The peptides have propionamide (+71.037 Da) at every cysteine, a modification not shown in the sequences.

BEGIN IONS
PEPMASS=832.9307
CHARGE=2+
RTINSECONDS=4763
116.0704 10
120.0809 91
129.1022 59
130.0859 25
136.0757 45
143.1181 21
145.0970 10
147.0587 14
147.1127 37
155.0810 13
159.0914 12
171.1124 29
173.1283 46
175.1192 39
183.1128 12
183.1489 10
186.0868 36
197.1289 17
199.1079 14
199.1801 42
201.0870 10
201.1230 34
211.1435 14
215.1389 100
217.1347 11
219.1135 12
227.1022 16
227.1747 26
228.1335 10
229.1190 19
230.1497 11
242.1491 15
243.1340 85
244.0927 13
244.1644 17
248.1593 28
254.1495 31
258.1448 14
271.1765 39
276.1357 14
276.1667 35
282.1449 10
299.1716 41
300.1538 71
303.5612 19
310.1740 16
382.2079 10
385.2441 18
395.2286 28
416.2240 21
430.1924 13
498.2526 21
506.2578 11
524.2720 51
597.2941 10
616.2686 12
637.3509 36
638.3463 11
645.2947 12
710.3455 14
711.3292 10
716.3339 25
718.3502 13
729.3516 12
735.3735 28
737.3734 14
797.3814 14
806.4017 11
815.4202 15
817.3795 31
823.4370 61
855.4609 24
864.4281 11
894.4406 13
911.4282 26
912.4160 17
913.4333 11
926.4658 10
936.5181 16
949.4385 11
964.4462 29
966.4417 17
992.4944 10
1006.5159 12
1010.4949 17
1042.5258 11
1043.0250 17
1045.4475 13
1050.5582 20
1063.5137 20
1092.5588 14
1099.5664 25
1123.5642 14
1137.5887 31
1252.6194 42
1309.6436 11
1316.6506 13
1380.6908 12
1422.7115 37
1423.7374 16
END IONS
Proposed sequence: IEGLDSNIWIEFTK, probability 99%
Chemical formula: C77H117N17O24
Calculated mass: 1663.8457 Da
Precursor error: +0.7 ppm
Share of listed intensity explained: 41%
Cleavages seen: 12 of 13
Observed mass: 1663.847 Da
Matched peaks: 120.0809 imm(F); 129.1022 y1-H2O+; 130.0859 y1-NH3+; 147.1127 y1+; 159.0914 imm(W); 215.1389 a2+; 230.1497 y2-H2O+; 243.1340 b2+; 248.1593 y2+; 282.1449 b3-H2O+; 300.1538 b3+; 395.2286 y3+; 430.1924 internal LDSN; 506.2578 y4-H2O+; 524.2720 y4+; 597.2941 b6-H2O+; 637.3509 y5+; 711.3292 b7-H2O+; 729.3516 b7+; 806.4017 y6-NH3+; 823.4370 y6+; 936.5181 y7+; 1010.4949 b9-H2O+; 1050.5582 y8+; 1123.5642 b10-H2O+; 1137.5887 y9+; 1252.6194 y10+; 1422.7115 y12+

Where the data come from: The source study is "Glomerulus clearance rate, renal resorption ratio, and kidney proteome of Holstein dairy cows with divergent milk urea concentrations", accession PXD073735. The sample was taken from Bos taurus. Recorded for this sample: strain: German Holstein; material: kidney cortex and medulla; medium: total mixed ration, 15% crude protein. Protein cleavage by trypsin. Data were collected on Q Exactive HF.